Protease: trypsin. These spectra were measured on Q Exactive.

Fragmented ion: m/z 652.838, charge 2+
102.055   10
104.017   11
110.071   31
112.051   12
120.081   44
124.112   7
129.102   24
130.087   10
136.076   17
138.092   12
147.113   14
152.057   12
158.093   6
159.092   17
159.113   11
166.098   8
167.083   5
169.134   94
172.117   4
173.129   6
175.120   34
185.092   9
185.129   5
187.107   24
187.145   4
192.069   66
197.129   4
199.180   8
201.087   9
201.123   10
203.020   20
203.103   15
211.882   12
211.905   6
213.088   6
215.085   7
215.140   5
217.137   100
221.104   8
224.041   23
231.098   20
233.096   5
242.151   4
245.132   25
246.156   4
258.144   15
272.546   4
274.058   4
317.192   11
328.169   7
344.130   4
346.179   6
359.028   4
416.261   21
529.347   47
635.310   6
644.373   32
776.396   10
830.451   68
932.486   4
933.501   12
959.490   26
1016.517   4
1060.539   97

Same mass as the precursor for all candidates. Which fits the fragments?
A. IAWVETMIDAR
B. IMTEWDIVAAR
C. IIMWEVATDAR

Option B, IMTEWDIVAAR.

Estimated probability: 0.99
Assigned peaks:
- y1, 175.120
- y2, 246.156
- y3, 317.192
- y4, 416.261
- y5, 529.347
- y6, 644.373
- y7, 830.451
- y8, 959.490
- y9, 1060.539
- b2, 245.132
- b3, 346.179
- y1-NH3, 158.093
- b3-H2O, 328.169
- a2, 217.137
- internal TE-CO, 203.103
- internal TE-H2O, 213.088
- internal MT-H2O, 215.085
- internal TE, 231.098
- internal MT, 233.096
- internal VAA, 242.151
- imm E, 102.055
- imm W, 159.092